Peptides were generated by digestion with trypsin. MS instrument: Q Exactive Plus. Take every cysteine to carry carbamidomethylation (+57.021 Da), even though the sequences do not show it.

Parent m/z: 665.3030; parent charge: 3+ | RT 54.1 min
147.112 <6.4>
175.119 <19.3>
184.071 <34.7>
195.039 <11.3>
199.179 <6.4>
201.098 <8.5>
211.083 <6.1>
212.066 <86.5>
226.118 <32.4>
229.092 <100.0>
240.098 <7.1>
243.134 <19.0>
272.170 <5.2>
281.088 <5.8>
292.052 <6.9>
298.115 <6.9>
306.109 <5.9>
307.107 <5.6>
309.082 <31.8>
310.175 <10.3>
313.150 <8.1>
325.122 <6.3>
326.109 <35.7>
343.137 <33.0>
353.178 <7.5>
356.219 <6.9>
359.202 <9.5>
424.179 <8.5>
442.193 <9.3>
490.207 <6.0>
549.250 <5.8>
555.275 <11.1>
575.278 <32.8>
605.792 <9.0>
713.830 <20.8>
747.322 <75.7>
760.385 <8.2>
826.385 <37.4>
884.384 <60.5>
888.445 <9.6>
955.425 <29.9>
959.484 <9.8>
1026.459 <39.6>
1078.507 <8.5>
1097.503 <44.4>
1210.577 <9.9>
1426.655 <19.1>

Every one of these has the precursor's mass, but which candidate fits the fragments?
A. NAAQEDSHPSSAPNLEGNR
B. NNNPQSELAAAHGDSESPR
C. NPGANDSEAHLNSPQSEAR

B

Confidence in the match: 0.99
Peak identities:
y(1): 175.119
a(2): 201.098
b(2)-H2O: 211.083
b(2)-NH3: 212.066
internal PQ: 226.118
b(2): 229.092
internal EL: 243.134
y(2): 272.170
internal PQS: 313.150
b(3)-H2O: 325.122
b(3)-NH3: 326.109
b(3): 343.137
y(3): 359.202
internal PQSE: 442.193
y(11)(2+): 549.250
internal PQSEL: 555.275
y(5): 575.278
y(12)(2+): 605.792
y(14)(2+): 713.830
y(7): 747.322
y(16)(2+): 826.385
y(8): 884.384
y(9): 955.425
y(10): 1026.459
y(11): 1097.503
y(12): 1210.577
y(14): 1426.655